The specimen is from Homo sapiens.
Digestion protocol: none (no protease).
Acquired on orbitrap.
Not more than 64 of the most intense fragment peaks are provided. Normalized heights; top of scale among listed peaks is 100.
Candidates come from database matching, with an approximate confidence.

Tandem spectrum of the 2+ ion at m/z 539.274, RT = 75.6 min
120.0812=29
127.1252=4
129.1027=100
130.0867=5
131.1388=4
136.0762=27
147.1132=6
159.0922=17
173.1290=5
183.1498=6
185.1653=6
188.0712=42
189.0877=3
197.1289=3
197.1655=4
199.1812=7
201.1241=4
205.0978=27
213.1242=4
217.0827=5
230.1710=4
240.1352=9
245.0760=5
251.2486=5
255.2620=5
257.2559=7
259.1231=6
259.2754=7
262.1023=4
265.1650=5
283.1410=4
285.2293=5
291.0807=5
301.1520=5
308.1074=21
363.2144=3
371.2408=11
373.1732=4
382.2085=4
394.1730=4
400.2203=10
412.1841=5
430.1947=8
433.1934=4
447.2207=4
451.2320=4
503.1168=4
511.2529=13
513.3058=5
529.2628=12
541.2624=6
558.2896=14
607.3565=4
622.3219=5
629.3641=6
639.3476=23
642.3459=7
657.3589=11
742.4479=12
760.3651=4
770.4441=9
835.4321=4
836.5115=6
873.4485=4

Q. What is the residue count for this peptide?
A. Residue count: 9.

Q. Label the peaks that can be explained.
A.
  205.0978 y1+ +W
  308.1074 y2+ +C
  373.1732 b3+ +KED
  430.1947 b4+ +G
  558.2896 b5+ +K
  657.3589 b6+ +V
  770.4441 b7+ +I
  873.4485 b8+ +C
  240.1352 b2-H2O+
  412.1841 b4-H2O+
  541.2624 b5-NH3+
  639.3476 b6-H2O+
  629.3641 a6+
  742.4479 a7+
  301.1520 int(DGK)
  400.2203 int(DGKV)
  159.0922 immonium W

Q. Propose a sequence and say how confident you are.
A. KEDGKVICW
Confidence in the match: 0.99